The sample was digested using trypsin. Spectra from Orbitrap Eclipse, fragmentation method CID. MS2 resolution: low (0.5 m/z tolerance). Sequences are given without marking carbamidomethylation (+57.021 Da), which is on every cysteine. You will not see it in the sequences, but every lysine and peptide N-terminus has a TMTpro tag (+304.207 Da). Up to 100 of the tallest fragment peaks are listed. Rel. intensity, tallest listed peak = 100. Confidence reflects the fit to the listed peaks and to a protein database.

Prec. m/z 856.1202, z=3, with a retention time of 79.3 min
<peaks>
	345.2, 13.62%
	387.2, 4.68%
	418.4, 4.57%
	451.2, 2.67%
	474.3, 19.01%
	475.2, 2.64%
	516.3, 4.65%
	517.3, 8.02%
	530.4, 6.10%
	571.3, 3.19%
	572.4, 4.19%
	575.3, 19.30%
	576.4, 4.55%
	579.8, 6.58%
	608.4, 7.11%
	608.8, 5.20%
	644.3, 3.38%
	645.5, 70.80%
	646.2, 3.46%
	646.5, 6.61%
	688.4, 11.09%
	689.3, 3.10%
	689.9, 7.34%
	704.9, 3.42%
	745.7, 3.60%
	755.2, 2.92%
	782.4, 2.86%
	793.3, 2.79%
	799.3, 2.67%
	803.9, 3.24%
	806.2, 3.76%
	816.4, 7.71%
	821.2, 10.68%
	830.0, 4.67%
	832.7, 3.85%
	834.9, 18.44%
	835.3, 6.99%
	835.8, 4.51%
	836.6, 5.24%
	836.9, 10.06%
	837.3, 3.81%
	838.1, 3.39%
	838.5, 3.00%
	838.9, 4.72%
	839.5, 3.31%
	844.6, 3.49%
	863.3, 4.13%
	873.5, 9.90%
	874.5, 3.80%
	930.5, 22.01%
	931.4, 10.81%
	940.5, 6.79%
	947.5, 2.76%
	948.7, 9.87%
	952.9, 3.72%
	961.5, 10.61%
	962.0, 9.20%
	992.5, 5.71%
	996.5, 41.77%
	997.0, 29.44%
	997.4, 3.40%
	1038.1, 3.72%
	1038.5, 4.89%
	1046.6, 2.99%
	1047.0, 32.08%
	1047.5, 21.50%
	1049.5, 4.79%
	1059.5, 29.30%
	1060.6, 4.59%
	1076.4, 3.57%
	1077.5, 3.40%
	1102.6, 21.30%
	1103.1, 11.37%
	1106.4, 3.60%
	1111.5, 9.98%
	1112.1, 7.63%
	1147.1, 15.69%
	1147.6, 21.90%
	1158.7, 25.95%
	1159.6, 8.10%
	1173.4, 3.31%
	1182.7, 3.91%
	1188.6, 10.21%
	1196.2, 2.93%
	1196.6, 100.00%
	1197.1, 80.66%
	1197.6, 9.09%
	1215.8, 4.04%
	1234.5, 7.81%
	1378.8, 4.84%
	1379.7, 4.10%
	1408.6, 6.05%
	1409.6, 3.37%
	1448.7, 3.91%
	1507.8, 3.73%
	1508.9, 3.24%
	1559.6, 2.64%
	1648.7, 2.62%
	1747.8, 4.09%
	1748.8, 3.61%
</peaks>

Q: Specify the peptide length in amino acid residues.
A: 22 amino acid residues.

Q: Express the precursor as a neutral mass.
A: Taking the proton mass 1.00728 off the m/z and then multiplying by 3 gives 2565.339 Da.

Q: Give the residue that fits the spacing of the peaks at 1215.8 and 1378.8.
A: The separation is 163.0, consistent with tyrosine (Y) at residue mass 163.1.

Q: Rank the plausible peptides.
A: LVGAPPGYVGYEEGGQLTEAVR (99%)

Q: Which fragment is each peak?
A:
mz,ion
345.2,y3
474.3,y4
575.3,y5
688.4,y6
816.4,y7
873.5,y8
930.5,y9
1059.5,y10
1188.6,y11
1408.6,y13
704.9,y13^2
961.5,y18^2
418.4,b1
517.3,b2
645.5,b4
839.5,b6
1158.7,b9
1215.8,b10
1378.8,b11
689.9,b11^2
996.5,b17^2
1047.0,b18^2
1111.5,b19^2
1147.6,b20^2
1196.6,b21^2
1038.1,b18-H2O^2
1102.6,b19-H2O^2
475.2,y4+i
576.4,y5+i
689.3,y6+i
874.5,y8+i
931.4,y9+i
1060.6,y10+i
1159.6,b9+i
1379.7,b11+i
1409.6,y13+i